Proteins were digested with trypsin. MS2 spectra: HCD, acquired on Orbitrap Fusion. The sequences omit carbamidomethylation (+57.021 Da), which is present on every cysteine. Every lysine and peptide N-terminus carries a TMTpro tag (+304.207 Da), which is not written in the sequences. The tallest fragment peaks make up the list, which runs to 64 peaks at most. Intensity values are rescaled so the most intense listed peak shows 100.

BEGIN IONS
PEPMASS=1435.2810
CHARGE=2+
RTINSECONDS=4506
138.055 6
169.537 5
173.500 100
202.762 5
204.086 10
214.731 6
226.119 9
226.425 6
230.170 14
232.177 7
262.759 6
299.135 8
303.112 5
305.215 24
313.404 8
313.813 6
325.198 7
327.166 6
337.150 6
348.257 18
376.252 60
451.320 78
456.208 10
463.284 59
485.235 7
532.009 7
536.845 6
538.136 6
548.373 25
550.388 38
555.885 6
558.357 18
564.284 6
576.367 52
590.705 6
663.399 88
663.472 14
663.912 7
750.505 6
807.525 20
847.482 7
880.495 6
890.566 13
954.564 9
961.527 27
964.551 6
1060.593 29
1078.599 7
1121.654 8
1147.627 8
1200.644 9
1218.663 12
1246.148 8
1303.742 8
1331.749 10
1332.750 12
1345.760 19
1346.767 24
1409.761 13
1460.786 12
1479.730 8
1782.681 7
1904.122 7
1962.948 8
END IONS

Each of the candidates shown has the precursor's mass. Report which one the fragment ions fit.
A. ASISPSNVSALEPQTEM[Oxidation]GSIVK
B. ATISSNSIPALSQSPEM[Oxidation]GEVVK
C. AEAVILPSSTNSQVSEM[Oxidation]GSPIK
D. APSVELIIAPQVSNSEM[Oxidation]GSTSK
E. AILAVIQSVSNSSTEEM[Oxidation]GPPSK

A, peptide ASISPSNVSALEPQTEM[Oxidation]GSIVK.

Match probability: 99%
Annotation:
- 663.40: b4
- 451.32: y1
- 376.25: b1
- 463.28: b2
- 576.37: b3
- 550.39: y2
- 1060.59: b8
- 961.53: b7
- 548.37: a3
- 1346.77: y10-64 isotope
- 305.22: cleaved tag
- 807.53: y5
- 1345.76: y10-64
- 348.26: a1
- 558.36: b3-18
- 663.47: y3
- 890.57: y6-64
- 1409.76: y10
- 1460.79: b12
- 1218.66: b10
- 1332.75: b11 isotope
- 456.21: internal EPQT
- 1331.75: b11
- 226.12: internal PQ
- 954.56: y6
- 1200.64: b10-18
- 1147.63: b9
- 299.14: internal PSN
- 485.24: internal PSNVS
- 847.48: b6
- 750.51: y4
- 327.17: internal PQT